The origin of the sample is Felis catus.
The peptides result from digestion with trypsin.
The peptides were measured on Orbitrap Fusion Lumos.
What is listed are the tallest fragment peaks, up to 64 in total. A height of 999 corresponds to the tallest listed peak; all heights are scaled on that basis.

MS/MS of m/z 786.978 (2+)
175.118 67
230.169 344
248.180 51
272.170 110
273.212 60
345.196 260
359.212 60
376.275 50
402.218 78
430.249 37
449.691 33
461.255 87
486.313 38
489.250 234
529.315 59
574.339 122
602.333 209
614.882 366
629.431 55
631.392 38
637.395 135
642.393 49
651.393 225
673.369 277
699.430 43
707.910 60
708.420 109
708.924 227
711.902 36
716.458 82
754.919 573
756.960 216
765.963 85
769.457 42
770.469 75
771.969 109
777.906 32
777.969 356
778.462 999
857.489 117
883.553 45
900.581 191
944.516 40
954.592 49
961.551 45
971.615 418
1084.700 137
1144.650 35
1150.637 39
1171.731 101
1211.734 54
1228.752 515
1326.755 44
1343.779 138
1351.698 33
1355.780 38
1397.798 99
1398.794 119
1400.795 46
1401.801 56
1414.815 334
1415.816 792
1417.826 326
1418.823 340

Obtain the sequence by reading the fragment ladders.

The precursor appears at m/z 786.978 with charge 2+; its neutral mass is 1571.941 Da.

y series, reading in from the C-terminus, initial value water plus a proton (19.018):
y1 175.118: +156.100 = R
y2 272.170: +97.052 = P
y3 629.431: +357.261 = K(+229.16)
y4 716.458: +87.027 = S
y6 900.581: +184.123 = tentatively A + L/I, order unknown
y7 971.615: +71.034 = A
y8 1084.700: +113.085 = L/I
y9 1171.731: +87.031 = S
y10 1228.752: +57.021 = G
From the last y ion to the intact peptide (MH+): 344.20 = D with the terminal +229.16

b ladder, starting at 1.007 for a proton, read from the N-terminus:
b1 345.196: +344.189 = D with the terminal +229.16
b2 402.218: +57.022 = G
b3 489.250: +87.032 = S
b4 602.333: +113.083 = L/I
b5 673.369: +71.036 = A
b7 857.489: +184.120 = tentatively A + L/I, order unknown
b8 944.516: +87.027 = S
Last b ion to MH+ minus water: 610.42 = a gap that this step does not resolve

The steps fix (tmt)-DGSLA<gap 184.120>SK(tmt)PR, where a mass stands for residues that they leave open. Read L as L or I.

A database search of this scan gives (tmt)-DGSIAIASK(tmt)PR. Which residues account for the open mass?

Gap 184.120 -> IA (184.121)
Calculated mass 1571.940 Da; observed 1571.941 Da.

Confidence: 99%
Interpreted peaks:
| m/z | ion |
|---|---|
| 175.12 | y1 |
| 230.17 | tag ion |
| 272.17 | y2 |
| 345.20 | b1 |
| 402.22 | b2 |
| 461.26 | a3 |
| 486.31 | y7^2 |
| 489.25 | b3 |
| 574.34 | a4 |
| 602.33 | b4 |
| 614.88 | y10^2 |
| 629.43 | y3 |
| 642.39 | b9-H2O^2 |
| 651.39 | b9^2 |
| 673.37 | b5 |
| 699.43 | y4-NH3 |
| 716.46 | y4 |
| 770.47 | y5-NH3 |
| 777.97 | precursor-H2O^2 |
| 778.46 | precursor-NH3^2 |
| 857.49 | b7 |
| 883.55 | y6-NH3 |
| 900.58 | y6 |
| 944.52 | b8 |
| 954.59 | y7-NH3 |
| 971.62 | y7 |
| 1084.70 | y8 |
| 1171.73 | y9 |
| 1211.73 | y10-NH3 |
| 1228.75 | y10 |